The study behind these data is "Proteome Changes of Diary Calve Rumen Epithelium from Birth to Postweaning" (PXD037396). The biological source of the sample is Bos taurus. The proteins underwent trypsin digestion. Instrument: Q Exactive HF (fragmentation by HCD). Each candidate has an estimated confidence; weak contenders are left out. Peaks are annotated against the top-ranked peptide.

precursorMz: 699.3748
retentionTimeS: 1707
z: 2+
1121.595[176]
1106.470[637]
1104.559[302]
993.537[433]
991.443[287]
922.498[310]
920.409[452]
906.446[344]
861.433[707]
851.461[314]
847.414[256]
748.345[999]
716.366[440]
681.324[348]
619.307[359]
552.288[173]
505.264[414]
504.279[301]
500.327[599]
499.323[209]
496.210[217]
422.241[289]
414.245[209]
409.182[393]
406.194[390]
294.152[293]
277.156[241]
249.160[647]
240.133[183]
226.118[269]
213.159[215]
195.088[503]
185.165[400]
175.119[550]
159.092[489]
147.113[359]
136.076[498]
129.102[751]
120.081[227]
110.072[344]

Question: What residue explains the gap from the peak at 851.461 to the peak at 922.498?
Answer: Taking the difference yields 71.037, in agreement with alanine (A), residue mass 71.037.

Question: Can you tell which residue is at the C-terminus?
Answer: Lysine, i.e. K.

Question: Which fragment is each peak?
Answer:
mz,ion
120.081,imm(F)
129.102,y1-H2O
136.076,imm(Y)
147.113,y1
249.160,a2
277.156,b2
422.241,y3
504.279,y4-NH3
851.461,y7
922.498,y8
993.537,y9
1104.559,y10-NH3
1121.595,y10

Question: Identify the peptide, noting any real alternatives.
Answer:
- LYQAATQTVFQK: 99%
Probably co-isolated: DAYRPTTDADKIEDEVTR [z=3] - y1 175.119, y5 619.307, y6 748.345, y7 861.433, b8 920.409, b9 991.443, b10 1106.470